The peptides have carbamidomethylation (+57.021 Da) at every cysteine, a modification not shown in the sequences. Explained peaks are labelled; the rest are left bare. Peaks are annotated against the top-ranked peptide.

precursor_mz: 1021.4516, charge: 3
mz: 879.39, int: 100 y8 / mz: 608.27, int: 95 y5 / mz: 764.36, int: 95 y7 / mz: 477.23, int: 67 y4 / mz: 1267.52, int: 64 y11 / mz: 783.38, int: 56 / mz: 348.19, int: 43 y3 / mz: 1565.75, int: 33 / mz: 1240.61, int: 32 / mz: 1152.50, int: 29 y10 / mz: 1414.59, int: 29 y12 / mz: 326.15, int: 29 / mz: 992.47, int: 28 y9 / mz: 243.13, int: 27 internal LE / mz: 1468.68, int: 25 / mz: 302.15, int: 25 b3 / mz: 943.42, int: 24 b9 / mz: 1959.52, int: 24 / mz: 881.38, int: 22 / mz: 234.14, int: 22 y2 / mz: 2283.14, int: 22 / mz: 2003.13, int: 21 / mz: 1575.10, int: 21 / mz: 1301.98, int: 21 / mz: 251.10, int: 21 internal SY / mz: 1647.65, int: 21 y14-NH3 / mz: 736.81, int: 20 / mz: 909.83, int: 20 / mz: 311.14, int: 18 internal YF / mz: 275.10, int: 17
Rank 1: GMLENPTEAINDLSYFDCIDGVMENSK [0.90]
PTMs: only the fixed ones
Elemental formula: C129H200N32O48S3
Calculated mass: 3061.3355 Da
Mass error: -0.8 ppm
Explained intensity: 66%
Bond coverage: 12 of 26
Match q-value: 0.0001
Organism: Sparus aurata
Precursor neutral mass: 3061.333 Da

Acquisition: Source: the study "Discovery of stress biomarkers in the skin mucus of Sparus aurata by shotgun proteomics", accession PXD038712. The origin of the sample is Sparus aurata. The sample: material: skin mucus; treatment: hypoxia. Proteins were proteolysed with trypsin. Measured on Q Exactive.